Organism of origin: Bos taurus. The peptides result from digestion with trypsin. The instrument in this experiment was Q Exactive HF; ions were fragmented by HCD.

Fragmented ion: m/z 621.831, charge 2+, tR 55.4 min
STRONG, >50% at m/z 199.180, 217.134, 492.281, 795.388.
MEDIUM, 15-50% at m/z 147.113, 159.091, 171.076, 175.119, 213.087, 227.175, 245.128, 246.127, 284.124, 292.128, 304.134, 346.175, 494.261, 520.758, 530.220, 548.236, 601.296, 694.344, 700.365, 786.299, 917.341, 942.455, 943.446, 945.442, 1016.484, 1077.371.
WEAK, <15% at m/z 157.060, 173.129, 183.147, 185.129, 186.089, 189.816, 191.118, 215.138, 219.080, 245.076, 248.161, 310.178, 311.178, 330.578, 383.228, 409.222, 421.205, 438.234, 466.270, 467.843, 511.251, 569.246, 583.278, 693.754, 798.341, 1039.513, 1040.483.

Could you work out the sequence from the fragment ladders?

The 2+ precursor at m/z 621.831 corresponds to a neutral mass of 1241.647 Da.

Series: y; read from: C-terminus; start: water plus a proton (19.018):
y1 147.113: +128.095 = K
y2 310.178: +163.065 = Y
y3 438.234: +128.056 = Q
y4 601.296: +163.062 = Y
y5 700.365: +99.069 = V
y7 945.442: +245.077 = tentatively M + N, order unknown
y8 1016.484: +71.042 = A
From the final y ion to the whole peptide (MH+): 226.17 = maybe L/I + L/I

These singly charged ions give only part of the sequence: <226.17>A<245.077>VYQYK.

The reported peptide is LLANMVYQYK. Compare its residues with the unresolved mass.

The gap of 226.17 is LL, calculated 226.168.
The gap of 245.077 is NM, calculated 245.083.
The peptide's calculated mass is 1241.648 Da.

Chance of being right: 99%
Matched peaks:
147.113 y1
310.178 y2
438.234 y3
601.296 y4
700.365 y5
945.442 y7
1016.484 y8
227.175 b2
421.205 y3-NH3
199.180 a2